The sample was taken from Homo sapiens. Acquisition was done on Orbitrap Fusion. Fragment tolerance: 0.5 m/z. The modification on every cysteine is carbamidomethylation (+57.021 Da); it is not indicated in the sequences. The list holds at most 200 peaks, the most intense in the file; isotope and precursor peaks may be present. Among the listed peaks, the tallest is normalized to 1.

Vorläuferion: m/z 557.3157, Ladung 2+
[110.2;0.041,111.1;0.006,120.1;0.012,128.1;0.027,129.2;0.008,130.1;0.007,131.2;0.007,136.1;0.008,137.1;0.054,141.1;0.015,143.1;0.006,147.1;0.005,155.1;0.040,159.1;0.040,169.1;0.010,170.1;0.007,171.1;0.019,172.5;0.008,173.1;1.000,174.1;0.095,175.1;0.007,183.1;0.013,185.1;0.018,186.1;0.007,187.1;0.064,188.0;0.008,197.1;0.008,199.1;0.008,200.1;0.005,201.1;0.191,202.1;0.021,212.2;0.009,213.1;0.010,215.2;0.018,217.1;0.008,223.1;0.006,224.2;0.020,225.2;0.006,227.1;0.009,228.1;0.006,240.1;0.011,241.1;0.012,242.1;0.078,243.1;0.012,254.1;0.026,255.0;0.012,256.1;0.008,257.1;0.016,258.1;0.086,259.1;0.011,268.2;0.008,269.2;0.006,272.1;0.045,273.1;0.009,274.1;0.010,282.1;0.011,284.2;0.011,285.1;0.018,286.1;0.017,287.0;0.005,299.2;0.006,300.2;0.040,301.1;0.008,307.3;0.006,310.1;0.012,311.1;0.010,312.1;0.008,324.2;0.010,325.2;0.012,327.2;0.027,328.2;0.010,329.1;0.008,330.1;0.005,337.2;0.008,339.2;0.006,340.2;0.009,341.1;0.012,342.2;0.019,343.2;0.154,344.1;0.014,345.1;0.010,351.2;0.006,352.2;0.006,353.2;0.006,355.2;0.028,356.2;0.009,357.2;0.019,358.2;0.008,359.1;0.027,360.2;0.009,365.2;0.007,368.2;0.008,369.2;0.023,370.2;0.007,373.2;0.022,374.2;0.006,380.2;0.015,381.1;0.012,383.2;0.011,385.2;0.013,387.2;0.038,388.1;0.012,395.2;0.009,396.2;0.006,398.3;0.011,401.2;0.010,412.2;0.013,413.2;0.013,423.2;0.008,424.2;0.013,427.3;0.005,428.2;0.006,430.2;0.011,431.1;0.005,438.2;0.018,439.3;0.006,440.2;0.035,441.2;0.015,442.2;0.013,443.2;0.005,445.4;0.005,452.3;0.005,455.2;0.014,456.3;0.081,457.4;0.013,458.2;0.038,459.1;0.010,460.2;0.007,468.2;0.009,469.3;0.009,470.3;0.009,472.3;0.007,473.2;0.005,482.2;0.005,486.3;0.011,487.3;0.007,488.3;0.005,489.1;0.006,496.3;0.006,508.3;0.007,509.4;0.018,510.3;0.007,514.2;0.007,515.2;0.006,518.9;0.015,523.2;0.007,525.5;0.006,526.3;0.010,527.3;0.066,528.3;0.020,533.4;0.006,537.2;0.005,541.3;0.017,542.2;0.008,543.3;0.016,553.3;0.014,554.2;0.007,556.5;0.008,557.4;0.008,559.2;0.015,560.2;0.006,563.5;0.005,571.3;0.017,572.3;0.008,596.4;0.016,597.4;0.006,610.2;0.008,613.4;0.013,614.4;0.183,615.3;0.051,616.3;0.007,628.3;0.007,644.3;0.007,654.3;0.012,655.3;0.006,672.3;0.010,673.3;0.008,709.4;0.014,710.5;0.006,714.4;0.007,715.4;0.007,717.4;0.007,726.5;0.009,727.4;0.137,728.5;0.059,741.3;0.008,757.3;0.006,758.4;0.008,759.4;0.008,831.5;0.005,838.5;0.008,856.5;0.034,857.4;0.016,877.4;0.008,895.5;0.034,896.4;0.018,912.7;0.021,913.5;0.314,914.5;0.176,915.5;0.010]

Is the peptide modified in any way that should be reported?
Yes, namely a heavy SILAC label on K11.

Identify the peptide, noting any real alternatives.
SLGEISALTSK[Label:13C(6)15N(2)] [99%]

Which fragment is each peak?
173.1 → a2
913.5 → y9
201.1 → b2
614.4 → y6
914.5 → y9 M+1
343.2 → y3
727.4 → y7
258.1 → b3
456.3 → y4
242.1 → y2
527.3 → y5
728.5 → y7 M+1
137.1 → y1-H2O
615.3 → y6 M+1
155.1 → y1
387.2 → b4
895.5 → y9-H2O
856.5 → y8
359.1 → a4
369.2 → b4-H2O
224.2 → y2-H2O
528.3 → y5 M+1
896.4 → y9-H2O M+1
857.4 → y8 M+1
457.4 → y4 M+1
388.1 → b4 M+1
370.2 → b4-H2O M+1

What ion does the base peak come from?
The peak at m/z 173.1 is a2: the first 2 residues (SL), charge 1+, minus CO.

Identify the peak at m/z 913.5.
m/z 913.5 is y9: the last 9 residues (GEISALTSK), charge 1+.

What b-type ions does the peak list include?
b2, b3 and b4.

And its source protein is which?
Vinculin (VCL, P18206), residues 434 to 444.